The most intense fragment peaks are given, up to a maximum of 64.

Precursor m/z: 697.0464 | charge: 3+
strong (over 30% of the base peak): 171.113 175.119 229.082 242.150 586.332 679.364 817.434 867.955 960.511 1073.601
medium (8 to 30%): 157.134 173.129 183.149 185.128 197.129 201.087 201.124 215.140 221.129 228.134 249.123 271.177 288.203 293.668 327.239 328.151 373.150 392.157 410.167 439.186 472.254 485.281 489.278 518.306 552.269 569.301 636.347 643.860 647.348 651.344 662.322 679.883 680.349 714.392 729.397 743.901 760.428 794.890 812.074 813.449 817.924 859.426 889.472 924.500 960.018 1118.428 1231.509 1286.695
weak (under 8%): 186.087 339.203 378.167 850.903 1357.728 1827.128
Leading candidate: VAALTFEANVLAELEKSGAR [confident]
Modified residues: none
Formula: C92H153N25O30
Monoisotopic mass: 2088.1215 Da
Matched intensity: 47%
Bond coverage: 14 of 19
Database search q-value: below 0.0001
Species: Homo sapiens
Stretches of unproven order: V1-A2, N9-V10, K16-A19
Marked peaks:
mz,ion
157.13,AL-CO internal
171.11,b2
175.12,y1
185.13,AL internal
186.09,AN internal
197.13,LT-H2O internal
201.09,EA internal
215.14,LT internal
221.13,TF-CO internal
242.15,b3
249.12,TF internal
378.17,TFE internal
472.25,y9-NH3^2
518.31,y5
643.86,y12^2
647.35,y6
714.39,b7-H2O
743.90,y14^2
760.43,y7
817.43,y15^2
867.96,y16^2
889.47,y8
924.50,y17^2
960.02,y18^2
960.51,y9
1073.60,y10
1286.70,y12
1357.73,y13

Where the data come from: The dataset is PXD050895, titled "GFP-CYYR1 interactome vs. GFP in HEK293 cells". The sample material stems from Homo sapiens. Conditions of this sample: strain: HEK293; material: cell lysate; extract: GFP-Trap affinity pull-down. The digesting enzyme was trypsin. Data were collected with HCD fragmentation on Q Exactive HF-X.